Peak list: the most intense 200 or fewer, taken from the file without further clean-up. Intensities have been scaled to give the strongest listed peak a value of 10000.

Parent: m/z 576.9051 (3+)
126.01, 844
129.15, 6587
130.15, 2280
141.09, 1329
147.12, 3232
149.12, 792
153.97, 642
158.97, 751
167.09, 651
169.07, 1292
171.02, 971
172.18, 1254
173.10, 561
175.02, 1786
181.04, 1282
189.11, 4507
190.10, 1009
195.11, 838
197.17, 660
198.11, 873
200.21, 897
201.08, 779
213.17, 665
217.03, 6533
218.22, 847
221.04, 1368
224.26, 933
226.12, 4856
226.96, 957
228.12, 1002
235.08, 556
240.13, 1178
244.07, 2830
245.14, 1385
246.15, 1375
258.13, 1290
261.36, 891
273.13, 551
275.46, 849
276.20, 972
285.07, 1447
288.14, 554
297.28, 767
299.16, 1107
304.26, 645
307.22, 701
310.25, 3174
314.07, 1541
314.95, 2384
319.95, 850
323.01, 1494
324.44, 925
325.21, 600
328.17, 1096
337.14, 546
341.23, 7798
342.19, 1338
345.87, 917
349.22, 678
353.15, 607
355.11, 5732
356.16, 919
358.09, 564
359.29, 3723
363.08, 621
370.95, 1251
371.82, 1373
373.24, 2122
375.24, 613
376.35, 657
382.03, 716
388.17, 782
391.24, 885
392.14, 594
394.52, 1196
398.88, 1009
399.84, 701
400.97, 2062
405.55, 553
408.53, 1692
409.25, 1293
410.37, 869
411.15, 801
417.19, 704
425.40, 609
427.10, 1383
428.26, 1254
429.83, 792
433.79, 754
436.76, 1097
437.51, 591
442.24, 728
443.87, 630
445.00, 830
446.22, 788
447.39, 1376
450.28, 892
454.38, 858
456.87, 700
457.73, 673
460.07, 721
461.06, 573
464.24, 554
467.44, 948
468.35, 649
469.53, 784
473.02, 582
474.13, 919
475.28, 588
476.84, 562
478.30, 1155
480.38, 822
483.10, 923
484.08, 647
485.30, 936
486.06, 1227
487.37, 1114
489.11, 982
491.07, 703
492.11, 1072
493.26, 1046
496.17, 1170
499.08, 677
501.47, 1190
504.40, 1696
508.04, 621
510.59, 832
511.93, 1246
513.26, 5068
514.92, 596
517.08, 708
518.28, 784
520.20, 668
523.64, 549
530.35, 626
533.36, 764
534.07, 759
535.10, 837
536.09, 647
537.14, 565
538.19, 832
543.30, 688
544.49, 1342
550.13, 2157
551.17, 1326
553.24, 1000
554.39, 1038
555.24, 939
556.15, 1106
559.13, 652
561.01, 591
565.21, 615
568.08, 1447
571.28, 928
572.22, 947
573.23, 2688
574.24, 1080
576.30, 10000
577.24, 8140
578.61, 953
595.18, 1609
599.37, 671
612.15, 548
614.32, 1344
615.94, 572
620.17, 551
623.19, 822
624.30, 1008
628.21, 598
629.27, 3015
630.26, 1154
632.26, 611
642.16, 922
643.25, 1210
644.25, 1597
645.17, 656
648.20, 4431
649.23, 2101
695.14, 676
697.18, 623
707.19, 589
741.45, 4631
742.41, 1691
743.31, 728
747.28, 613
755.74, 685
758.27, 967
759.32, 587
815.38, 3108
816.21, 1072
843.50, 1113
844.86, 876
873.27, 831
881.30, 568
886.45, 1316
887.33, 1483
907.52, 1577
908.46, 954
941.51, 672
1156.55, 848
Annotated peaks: {"129.15": "y1-H2O", "147.12": "y1", "226.12": "y2-H2O or b2-H2O", "244.07": "b2 or y2", "341.23": "y3", "428.26": "y4", "443.87": "y10++", "485.30": "y5", "508.04": "b4", "565.21": "b5", "572.22": "y6", "629.27": "y7", "630.26": "y7 iso1", "648.20": "b6-H3PO4", "649.23": "b6-H3PO4 iso1", "758.27": "y8", "759.32": "y8 iso1", "815.38": "y9", "816.21": "y9 iso1", "886.45": "y10"}
First choice: SRS[Phospho]PGT[Phospho]PAGEGSGSPPK (65%); S[Phospho]RS[Phospho]PGTPAGEGSGSPPK (25%); S[Phospho]RSPGT[Phospho]PAGEGSGSPPK (5%)
Positional isomers that this scan does not fully resolve.
Protein: Alpha-adducin (Add1, Q63028)
Residues: 353-369
Species: Rattus norvegicus

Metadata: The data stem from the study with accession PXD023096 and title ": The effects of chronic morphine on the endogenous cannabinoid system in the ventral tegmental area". The origin of the sample is Rattus norvegicus. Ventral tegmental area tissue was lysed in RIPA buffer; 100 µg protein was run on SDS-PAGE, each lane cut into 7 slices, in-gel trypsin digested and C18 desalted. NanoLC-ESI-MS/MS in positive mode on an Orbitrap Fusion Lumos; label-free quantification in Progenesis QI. The sample: strain: Sprague Dawley; material: ventral tegmental area tissue; extract: RIPA lysate, SDS-PAGE in-gel trypsin digest. What were the spectra measured on? Orbitrap Fusion Lumos. Fragment masses are of low resolution, good to about 0.5 m/z.